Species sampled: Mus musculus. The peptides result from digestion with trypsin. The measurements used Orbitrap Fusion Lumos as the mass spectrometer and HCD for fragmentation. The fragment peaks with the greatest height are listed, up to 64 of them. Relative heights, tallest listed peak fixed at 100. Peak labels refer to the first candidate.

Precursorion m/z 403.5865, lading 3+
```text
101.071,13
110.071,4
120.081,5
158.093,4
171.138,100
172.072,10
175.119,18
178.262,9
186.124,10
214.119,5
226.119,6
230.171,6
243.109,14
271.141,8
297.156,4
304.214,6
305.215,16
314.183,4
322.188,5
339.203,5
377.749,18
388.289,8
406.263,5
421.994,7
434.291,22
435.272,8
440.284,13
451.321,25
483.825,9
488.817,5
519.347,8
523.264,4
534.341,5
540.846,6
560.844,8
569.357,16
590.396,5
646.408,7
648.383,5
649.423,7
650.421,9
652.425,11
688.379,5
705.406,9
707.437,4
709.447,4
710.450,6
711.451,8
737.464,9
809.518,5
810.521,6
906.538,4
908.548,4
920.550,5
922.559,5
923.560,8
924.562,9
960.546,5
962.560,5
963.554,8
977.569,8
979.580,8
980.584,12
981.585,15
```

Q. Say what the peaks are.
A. 451.321 y1+; 304.214 y2++; 377.749 y3++; 434.291 y4++; 483.825 y5++; 540.846 y6++; 569.357 y7++; 243.109 b3+; 590.396 y2-NH3+; 737.464 y3-NH3+; 560.844 y7-NH3++; 101.071 a2+; 271.141 internal GNV; 120.081 immonium F; 305.215 cleaved tag

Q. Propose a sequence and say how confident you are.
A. AGNVIFRK(+304.21)
Match confidence: 99%
Could also be: -

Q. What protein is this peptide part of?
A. Succinyl-CoA:3-ketoacid coenzyme A transferase 1, mitochondrial (Oxct1, Q9D0K2), residues 218 to 225.